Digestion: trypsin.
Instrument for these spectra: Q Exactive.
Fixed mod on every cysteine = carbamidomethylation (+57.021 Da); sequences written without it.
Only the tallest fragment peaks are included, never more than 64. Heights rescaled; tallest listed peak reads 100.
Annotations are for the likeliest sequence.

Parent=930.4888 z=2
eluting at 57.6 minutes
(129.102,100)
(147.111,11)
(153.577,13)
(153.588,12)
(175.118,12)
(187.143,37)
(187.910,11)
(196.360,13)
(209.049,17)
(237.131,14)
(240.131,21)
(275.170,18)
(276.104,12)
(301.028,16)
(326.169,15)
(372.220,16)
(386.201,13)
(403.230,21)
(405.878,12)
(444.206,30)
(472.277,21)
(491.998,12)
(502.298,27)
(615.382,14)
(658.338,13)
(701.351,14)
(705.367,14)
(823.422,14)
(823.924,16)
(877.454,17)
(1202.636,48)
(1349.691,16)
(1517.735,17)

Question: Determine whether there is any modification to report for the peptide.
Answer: Nope.

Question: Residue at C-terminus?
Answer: K, that is, lysine.

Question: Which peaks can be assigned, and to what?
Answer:
147.111  y1 +K
275.170  y3 +GA
403.230  y4 +Q
502.298  y5 +V
615.382  y6 +I
1202.636  y11
1517.735  y14 +EGE
823.422  y15^2 +K
472.277  b4
658.338  b6 +GE
129.102  y1-H2O
386.201  y4-NH3
187.143  a2
326.169  int. EPV
444.206  int. KEGE
701.351  int. PVEFDI
823.924  y15^2+i

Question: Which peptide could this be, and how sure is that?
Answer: TLKEGEPVEFDIVQGAK [near certain]